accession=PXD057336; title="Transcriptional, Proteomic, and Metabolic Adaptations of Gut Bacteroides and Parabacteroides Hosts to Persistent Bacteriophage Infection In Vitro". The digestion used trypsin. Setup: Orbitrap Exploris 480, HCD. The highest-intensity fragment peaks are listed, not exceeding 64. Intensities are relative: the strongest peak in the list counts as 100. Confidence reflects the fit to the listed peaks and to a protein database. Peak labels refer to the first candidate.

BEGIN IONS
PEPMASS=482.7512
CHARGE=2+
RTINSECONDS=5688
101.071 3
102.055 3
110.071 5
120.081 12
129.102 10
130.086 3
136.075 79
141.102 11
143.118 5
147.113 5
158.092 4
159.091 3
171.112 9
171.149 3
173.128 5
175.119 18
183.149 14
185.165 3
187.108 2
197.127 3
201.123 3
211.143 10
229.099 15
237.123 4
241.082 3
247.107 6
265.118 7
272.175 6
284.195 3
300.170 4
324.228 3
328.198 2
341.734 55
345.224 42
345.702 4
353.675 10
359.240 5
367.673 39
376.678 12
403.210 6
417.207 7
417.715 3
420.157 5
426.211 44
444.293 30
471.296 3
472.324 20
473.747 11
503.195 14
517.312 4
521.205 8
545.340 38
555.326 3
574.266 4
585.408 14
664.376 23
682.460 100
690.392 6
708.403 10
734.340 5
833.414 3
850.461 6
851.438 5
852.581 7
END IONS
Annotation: [(136.075, "immonium Y"), (158.092, "y1-NH3"), (175.119, "y1"), (229.099, "a2"), (328.198, "y3-NH3"), (345.224, "y3"), (345.702, "y6-H2O 2+"), (420.157, "b3"), (444.293, "y4"), (473.747, "precursor-H2O 2+"), (503.195, "b4-H2O"), (521.205, "b4"), (545.340, "y5"), (690.392, "y6-H2O"), (708.403, "y6")]
Sequence: C(+39.99)LYTVGIR (more likely than not, 75%) or none of these (less likely, 25%)
Precursor neutral mass: 963.488 Da